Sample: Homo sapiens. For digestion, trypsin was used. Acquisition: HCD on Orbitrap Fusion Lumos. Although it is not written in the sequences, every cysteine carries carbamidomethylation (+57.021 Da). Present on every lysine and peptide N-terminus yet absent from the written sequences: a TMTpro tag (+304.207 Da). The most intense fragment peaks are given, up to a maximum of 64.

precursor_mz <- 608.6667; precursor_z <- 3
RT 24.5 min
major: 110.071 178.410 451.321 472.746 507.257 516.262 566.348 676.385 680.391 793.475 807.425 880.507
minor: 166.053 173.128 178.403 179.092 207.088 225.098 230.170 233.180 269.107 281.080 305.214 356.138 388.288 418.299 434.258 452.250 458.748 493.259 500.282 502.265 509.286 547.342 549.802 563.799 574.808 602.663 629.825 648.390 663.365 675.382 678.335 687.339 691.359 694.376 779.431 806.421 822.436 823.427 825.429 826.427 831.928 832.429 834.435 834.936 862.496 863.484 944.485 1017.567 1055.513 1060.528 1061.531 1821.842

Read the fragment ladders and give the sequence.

The precursor ion at m/z 608.6667 carries charge 3+, so its neutral mass is 1822.978 Da.

y ladder (C-terminus first), start = water + proton (19.018):
y1 451.321: +432.303 = K(+304.21)
y2 566.348: +115.027 = D
y3 680.391: +114.043 = N
y4 793.475: +113.084 = L/I
y5 880.507: +87.032 = S
y6 1017.567: +137.060 = H
The whole peptide (MH+) lies 806.42 above the last y ion, matching a gap that this step does not resolve

b series, read from the N-terminus, beginning at a proton (1.007):
b1 434.258: +433.251 = E with the terminal +304.21
b2 547.342: +113.084 = L/I
b3 676.385: +129.043 = E
b4 807.425: +131.040 = M
b5 944.485: +137.060 = H

The matched peptide is EIEMHSINDK, calculated mass 1822.974 Da. The masses do not tell L from I, so that choice is not read from the ladders.

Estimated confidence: almost certain, 99%
Fragment ions: y1+ (451.32), y2+ (566.35), y3+ (680.39), y4+ (793.48), y5+ (880.51), y6+ (1017.57), y6++ (509.29), y7++ (574.81), b1+ (434.26), b2+ (547.34), b3+ (676.39), b4+ (807.43), b5+ (944.49), b5++ (472.75), b6++ (516.26), b8++ (629.83), b9++ (687.34), y3-NH3+ (663.37), y5-H2O+ (862.50), y5-NH3+ (863.48), y6-H2O++ (500.28), b6-H2O++ (507.26), b7-H2O++ (563.80), b9-H2O++ (678.34), a3+ (648.39), a4+ (779.43), prec-H2O+++ (602.66), int(HS-H2O) (207.09), int(HS) (225.10), int(MH) (269.11), int(MHS) (356.14), imm. H (110.07), tag ion (305.21)